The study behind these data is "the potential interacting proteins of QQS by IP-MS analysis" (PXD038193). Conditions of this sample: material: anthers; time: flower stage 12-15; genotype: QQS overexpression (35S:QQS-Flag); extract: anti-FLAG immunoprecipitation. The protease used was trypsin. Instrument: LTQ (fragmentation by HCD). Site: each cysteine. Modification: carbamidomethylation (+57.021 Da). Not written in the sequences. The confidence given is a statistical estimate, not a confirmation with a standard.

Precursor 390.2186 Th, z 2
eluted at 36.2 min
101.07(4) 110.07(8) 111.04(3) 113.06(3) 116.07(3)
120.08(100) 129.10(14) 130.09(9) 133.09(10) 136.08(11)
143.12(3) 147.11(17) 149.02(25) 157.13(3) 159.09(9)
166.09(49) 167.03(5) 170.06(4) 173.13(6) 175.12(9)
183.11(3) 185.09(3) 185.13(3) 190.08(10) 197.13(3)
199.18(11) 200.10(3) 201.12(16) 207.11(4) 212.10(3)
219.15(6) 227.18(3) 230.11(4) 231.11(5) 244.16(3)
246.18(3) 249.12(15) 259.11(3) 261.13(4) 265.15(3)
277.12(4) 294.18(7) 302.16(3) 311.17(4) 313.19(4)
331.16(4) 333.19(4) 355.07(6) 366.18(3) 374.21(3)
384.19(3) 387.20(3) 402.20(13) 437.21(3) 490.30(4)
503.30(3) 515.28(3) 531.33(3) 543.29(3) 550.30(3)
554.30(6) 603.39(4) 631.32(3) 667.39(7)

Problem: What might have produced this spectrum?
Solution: TTQALVF (85%)

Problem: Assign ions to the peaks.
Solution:
imm Q	101.07
imm F	120.08
y1	166.09
b2-H2O	185.09
y2	265.15
int QAL	313.19
b3	331.16
b4-H2O	384.19
b4	402.20
b5	515.28

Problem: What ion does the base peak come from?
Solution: Peak at m/z 120.08, assigned imm F: the immonium ion of phenylalanine.

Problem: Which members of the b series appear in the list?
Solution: b3, b4 and b5.

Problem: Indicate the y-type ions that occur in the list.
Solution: y1 and y2.